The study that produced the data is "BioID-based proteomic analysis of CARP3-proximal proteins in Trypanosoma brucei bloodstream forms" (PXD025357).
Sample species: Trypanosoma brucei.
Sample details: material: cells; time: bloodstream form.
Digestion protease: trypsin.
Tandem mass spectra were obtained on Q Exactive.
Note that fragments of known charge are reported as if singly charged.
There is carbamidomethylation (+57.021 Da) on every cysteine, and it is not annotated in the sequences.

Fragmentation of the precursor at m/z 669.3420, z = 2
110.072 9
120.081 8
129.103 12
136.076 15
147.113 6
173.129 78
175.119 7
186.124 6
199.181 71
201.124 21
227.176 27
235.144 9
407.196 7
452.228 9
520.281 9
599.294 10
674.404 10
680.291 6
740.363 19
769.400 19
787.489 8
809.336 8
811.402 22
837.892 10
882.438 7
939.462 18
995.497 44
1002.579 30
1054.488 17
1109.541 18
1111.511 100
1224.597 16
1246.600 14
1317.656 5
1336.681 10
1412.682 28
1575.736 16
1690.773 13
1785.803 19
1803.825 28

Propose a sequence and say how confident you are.
ILGN(+0.98)GAAGYLMEK
How sure: confident

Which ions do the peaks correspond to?
  1111.51 y11
  199.18 a2
  227.18 b2
  811.40 y7
  740.36 y6
  939.46 y9
  1054.49 y10
  1224.60 y12
  136.08 immonium Y
  129.10 y1-H2O
  520.28 y4
  407.20 y3
  882.44 y8
  147.11 y1

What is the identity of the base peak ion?
Ion: y11. m/z: 1111.511. Corresponds to the last 11 residues (GNGAAGYLMEK), charge 1+.

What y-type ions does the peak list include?
y1, y3, y4, y6, y7, y8, y9, y10, y11 and y12.

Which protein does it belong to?
Phosphoglycerate kinase, cytosolic (P07377), residues 184 to 196 (not unique: other genes encoding it, 1).

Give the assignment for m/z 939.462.
The peak at m/z 939.462 is assigned to y9, which represents the last 9 residues (GAAGYLMEK), charge 1+.